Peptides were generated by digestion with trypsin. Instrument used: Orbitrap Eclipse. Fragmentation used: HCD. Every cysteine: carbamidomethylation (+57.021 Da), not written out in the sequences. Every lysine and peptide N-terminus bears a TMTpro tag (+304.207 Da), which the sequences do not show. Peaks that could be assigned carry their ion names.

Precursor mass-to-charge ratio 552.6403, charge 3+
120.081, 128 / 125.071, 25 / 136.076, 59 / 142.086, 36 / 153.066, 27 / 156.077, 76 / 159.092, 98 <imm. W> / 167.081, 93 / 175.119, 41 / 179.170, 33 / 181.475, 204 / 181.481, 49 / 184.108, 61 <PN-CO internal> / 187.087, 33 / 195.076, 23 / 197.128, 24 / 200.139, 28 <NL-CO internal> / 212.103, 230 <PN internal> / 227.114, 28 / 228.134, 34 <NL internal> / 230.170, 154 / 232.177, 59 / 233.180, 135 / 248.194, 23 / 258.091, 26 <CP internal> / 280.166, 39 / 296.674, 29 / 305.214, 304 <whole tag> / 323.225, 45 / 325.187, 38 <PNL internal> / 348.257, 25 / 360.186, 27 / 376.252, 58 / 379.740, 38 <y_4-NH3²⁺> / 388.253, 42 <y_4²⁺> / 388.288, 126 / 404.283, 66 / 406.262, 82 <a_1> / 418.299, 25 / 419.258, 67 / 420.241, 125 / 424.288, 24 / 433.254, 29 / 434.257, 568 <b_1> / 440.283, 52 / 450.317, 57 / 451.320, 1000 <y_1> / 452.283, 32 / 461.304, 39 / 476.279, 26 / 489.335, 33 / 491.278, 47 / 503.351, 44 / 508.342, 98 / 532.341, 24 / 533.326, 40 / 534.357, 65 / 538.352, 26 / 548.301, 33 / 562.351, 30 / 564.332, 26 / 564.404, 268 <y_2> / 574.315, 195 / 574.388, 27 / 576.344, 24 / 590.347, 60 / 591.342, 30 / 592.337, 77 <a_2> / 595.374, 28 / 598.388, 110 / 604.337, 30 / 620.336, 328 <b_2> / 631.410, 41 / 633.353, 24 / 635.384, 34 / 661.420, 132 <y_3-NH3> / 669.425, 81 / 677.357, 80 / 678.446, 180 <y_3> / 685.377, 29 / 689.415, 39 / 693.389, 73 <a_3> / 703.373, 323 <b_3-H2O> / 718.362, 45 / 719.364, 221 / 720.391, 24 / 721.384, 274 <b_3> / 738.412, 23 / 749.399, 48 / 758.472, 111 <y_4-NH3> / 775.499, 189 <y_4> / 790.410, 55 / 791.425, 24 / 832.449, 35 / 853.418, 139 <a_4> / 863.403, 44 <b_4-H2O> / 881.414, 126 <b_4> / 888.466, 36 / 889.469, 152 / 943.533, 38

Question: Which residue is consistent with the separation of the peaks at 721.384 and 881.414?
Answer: The gap comes to 160.030. The residue that fits is cysteine (C) with carbamidomethylation, residue mass 160.031.

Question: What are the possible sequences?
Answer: EWTCPNLK (confidence 0.99)

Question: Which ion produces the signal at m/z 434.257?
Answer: That's b_1 at m/z 434.257, in other words the first residue (E), charge 1+.

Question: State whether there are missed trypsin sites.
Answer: No site was missed.

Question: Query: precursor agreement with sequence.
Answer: The calculated m/z comes out at 552.6405, for an error of -0.4 ppm.